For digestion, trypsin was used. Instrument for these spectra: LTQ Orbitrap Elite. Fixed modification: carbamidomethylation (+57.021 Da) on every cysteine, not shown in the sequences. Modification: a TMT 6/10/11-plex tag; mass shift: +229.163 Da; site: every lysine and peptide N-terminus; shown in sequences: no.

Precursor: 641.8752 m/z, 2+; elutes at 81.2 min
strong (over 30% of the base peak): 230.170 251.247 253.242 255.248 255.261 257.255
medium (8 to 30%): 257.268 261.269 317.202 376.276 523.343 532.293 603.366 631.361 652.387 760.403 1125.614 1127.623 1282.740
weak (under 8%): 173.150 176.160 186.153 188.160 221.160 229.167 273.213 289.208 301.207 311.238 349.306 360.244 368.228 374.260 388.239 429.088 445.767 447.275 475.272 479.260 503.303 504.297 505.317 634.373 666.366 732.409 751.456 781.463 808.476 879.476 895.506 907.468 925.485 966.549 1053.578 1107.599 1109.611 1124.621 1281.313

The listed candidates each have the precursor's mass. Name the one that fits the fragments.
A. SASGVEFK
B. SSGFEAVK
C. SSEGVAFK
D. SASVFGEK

Choose A, SASGVEFK.

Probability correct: 99%
Annotated peaks: 230.170 whole tag; 289.208 a1; 317.202 b1; 360.244 a2; 376.276 y1; 388.239 b2; 447.275 a3; 475.272 b3; 504.297 a4; 523.343 y2; 532.293 b4; 603.366 a5; 631.361 b5; 634.373 y3-H2O; 652.387 y3; 732.409 a6; 751.456 y4; 760.403 b6; 808.476 y5; 879.476 a7; 895.506 y6; 907.468 b7; 966.549 y7; 1282.740 parent